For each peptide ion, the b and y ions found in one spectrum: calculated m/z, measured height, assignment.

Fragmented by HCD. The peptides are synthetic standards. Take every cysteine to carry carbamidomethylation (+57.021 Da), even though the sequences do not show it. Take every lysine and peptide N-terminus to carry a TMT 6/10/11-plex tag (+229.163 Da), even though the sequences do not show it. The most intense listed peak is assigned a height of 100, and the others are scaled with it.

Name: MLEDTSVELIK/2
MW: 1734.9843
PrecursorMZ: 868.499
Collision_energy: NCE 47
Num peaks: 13
361.211 100 b1+
376.276 57 y1+
474.295 33 b2+
489.360 16 y2+
602.444 9 y3+
603.337 24 b3+
718.364 54 b4+
731.486 5 y4+
819.412 15 b5+
830.555 1 y5+
906.444 19 b6+
1005.512 5 b7+
1134.555 7 b8+

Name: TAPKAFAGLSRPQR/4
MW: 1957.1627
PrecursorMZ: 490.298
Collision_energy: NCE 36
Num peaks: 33
175.119 57 y1+
200.619 9 y3++
278.669 3 y4++
303.178 4 y2+
322.185 5 y5++
331.218 16 b1+
378.727 2 y6++
400.230 67 y3+
402.255 31 b2+
407.238 5 y7++
428.786 64 b4++
442.757 6 y8++
464.305 93 b5++
487.295 3 y11+++
519.646 40 y12+++
520.320 39 b11+++
537.839 57 b6++
543.325 34 y13+++
551.809 10 y10++
552.671 3 b12+++
556.331 1 y4+
573.358 29 b7++
595.358 61 b13+++
601.869 100 b8++
643.363 4 y5+
658.411 14 b9++
701.927 15 b10++
778.965 8 y12++
779.977 3 b11++
813.469 9 y7+
814.483 16 y13++
884.506 5 y8+
1031.574 3 y9+

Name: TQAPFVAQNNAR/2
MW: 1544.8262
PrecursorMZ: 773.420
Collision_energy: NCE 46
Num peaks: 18
175.119 60 y1+
246.156 17 y2+
331.218 83 b1+
360.199 11 y3+
459.276 100 b2+
474.242 11 y4+
530.314 96 b3+
602.300 7 y5+
627.366 11 b4+
673.338 13 y6+
772.406 8 y7+
774.435 49 b5+
873.503 12 b6+
919.474 5 y8+
944.540 4 b7+
1016.527 15 y9+
1087.564 5 y10+
1215.623 2 y11+

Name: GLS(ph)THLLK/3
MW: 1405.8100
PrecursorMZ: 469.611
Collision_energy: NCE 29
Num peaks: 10
301.726 2 y3++
370.255 10 y4++
376.276 53 y1+
400.276 5 b2+
403.194 26 b5++
420.779 13 y5++
459.736 9 b6++
489.360 100 y2+
602.444 52 y3+
805.381 2 b5+

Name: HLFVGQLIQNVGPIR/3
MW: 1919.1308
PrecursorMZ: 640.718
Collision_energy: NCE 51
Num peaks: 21
175.119 26 y1+
184.118 2 b1++
240.660 5 b2++
271.176 5 y5++
288.203 2 y2+
314.194 9 b3++
328.198 3 y6++
363.729 3 b4++
367.229 100 b1+
385.256 6 y3+
392.239 2 b5++
442.277 15 y4+
480.313 83 b2+
541.346 7 y5+
627.382 48 b3+
655.389 9 y6+
726.450 9 b4+
783.447 18 y7+
896.531 5 y8+
911.530 5 b6+
1009.615 1 y9+

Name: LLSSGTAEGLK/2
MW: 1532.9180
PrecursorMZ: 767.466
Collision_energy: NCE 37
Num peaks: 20
343.254 100 b1+
376.276 64 y1+
456.338 57 b2+
489.360 13 y2+
543.370 32 b3+
546.381 63 y3+
630.402 15 b4+
675.424 23 y4+
687.424 15 b5+
746.461 21 y5+
788.472 24 b6+
847.509 11 y6+
859.509 19 b7+
904.530 22 y7+
988.551 31 b8+
991.562 24 y8+
1045.573 22 b9+
1078.594 47 y9+
1158.657 14 b10+
1191.678 38 y10+

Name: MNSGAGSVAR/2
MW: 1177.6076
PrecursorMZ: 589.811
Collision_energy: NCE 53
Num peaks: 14
175.119 100 y1+
246.156 20 y2+
345.224 5 y3+
361.211 31 b1+
475.254 21 b2+
489.278 6 y5+
562.286 15 b3+
617.337 4 y7+
619.307 47 b4+
690.344 19 b5+
704.369 3 y8+
747.366 25 b6+
818.411 3 y9+
834.398 5 b7+

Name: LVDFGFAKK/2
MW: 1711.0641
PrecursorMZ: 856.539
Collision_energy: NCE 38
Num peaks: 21
343.254 77 b1+
376.276 47 y1+
442.323 32 b2+
504.834 6 y5++
557.350 100 b3+
578.368 40 y6++
635.882 4 y7++
668.905 7 b8++
685.416 6 y8++
704.418 15 b4+
733.534 24 y2+
761.440 16 b5+
804.571 23 y3+
908.508 15 b6+
951.639 6 y4+
979.545 10 b7+
1008.661 26 y5+
1155.729 51 y6+
1270.756 29 y7+
1336.803 8 b8+
1369.824 21 y8+

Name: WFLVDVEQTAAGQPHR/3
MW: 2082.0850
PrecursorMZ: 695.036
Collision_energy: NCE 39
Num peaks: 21
175.119 31 y1+
205.119 2 y3++
312.178 3 y2+
333.178 3 y6++
368.696 1 y7++
409.231 43 y3+
416.250 18 b1+
537.289 3 y4+
563.318 41 b2+
594.311 39 y5+
665.348 51 y6+
676.402 61 b3+
736.385 43 y7+
775.470 24 b4+
837.433 35 y8+
890.497 100 b5+
965.491 14 y9+
989.566 20 b6+
1094.534 5 y10+
1118.608 13 b7+
1246.667 2 b8+

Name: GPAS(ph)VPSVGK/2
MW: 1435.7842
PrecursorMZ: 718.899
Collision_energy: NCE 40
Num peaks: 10
287.192 49 b1+
358.729 3 y5++
376.276 30 y1+
384.244 7 b2+
433.297 39 y2+
455.282 23 b3+
532.366 16 y3+
619.398 9 y4+
716.450 100 y5+
815.519 7 y6+